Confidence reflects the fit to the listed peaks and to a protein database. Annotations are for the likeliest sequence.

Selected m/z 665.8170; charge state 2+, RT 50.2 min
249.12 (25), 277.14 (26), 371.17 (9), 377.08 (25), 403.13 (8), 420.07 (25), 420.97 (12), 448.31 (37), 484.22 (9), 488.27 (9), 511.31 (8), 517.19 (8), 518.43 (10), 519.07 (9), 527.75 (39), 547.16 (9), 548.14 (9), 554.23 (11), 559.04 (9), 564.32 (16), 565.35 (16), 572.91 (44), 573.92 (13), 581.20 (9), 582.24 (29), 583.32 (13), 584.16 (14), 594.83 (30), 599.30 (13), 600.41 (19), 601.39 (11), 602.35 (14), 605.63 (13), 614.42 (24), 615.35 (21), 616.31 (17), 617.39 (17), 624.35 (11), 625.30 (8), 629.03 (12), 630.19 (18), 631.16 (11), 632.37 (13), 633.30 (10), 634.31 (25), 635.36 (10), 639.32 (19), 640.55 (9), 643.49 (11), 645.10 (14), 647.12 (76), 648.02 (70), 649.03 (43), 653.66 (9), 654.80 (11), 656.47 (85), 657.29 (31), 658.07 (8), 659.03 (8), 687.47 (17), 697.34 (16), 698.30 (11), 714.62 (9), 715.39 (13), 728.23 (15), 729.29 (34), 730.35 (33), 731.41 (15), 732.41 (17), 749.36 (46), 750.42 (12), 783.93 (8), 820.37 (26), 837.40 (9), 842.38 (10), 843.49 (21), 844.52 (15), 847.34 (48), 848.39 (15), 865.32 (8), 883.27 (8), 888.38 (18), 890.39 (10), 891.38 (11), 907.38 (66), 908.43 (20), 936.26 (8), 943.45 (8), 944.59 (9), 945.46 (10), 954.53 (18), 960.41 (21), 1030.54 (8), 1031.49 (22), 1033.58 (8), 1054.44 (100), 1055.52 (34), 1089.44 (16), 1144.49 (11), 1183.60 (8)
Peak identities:
| m/z | ion |
|---|---|
| 1054.44 | y10 |
| 656.47 | precursor-H2O++ |
| 907.38 | y9 |
| 749.36 | y7 |
| 527.75 | y10++ |
| 448.31 | y4 |
| 1055.52 | y10 iso1 |
| 582.24 | b5 |
| 820.37 | y8 |
| 277.14 | b2 |
| 377.08 | y3 |
| 249.12 | a2 |
| 634.31 | y6 |
| 908.43 | y9 iso1 |
| 954.53 | b9 |
| 697.34 | b6 |
| 564.32 | b5-H2O |
| 583.32 | b5 iso1 |
| 750.42 | y7 iso1 |
| 554.23 | a5 |
| 890.39 | y9-NH3 |
| 635.36 | y6 iso1 |
| 547.16 | y5 |
| 511.31 | b4 |
| 865.32 | b8-H2O |
Candidate: YLFSADSVASDR (confidence 99%)
Mods: none
Precursor error: -0.5 ppm
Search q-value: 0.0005
Observed mass: 1329.619 Da
Order not shown by the fragments: Y1-L2, S10-R12

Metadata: enzyme=trypsin. How were the ions fragmented? By CID. The fragment scans are low resolution (about ±0.5 m/z).